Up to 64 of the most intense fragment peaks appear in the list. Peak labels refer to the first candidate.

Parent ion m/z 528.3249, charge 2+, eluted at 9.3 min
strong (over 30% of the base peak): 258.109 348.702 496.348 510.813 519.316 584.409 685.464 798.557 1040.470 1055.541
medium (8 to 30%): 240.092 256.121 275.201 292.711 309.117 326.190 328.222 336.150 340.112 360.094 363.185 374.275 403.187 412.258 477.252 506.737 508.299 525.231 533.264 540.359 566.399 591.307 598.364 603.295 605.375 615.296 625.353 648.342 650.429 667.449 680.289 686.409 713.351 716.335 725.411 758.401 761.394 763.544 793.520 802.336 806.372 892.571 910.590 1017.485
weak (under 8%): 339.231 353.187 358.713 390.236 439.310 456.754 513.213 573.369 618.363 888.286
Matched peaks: {"258.11": "b2", "292.71": "y5 2+", "353.19": "b3-H2O", "374.28": "y3", "519.32": "precursor-H2O 2+", "584.41": "y5", "667.45": "y6-H2O", "685.46": "y6", "798.56": "y7"}
Likeliest peptide: EQLTPLVKK (good)
Elemental formula: C48H86N12O14; Bonds covered: 4 of 8

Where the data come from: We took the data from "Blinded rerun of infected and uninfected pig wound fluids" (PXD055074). Sample from Sus scrofa domesticus. The digesting enzyme was trypsin. Spectra were acquired on timsTOF HT.